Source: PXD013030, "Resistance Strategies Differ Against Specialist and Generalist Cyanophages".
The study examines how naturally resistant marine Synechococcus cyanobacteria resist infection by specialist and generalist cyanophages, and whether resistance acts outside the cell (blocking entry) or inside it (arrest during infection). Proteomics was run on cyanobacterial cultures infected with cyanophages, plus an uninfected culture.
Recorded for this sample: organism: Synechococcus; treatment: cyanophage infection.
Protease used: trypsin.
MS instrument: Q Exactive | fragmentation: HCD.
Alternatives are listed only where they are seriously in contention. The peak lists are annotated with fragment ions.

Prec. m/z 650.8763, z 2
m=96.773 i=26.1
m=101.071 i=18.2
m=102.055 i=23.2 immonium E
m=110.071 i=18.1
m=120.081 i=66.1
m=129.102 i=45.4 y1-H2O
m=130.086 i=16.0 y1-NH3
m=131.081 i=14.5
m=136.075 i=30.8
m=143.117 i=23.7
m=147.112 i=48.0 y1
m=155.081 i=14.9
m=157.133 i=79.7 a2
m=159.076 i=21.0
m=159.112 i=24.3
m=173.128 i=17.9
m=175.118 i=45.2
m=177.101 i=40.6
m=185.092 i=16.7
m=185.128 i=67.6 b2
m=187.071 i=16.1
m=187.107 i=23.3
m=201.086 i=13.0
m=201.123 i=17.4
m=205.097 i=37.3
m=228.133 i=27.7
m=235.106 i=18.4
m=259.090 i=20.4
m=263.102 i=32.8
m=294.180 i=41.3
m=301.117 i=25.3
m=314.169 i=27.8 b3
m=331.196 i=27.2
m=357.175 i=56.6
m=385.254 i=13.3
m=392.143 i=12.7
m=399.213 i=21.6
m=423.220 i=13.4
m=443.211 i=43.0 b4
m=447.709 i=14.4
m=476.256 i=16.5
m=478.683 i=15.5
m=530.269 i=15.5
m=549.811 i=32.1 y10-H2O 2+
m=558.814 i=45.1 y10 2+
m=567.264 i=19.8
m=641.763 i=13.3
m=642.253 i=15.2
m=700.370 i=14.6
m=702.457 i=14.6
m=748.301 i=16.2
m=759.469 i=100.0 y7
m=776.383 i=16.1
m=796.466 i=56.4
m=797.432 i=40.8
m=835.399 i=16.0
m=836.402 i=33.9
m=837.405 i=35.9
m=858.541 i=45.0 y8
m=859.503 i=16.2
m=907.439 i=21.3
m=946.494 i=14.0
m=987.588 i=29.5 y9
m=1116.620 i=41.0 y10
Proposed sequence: AIEEVGGK[Carbamidomethyl]VTIK [0.70]
Neutral mass: 1299.738 Da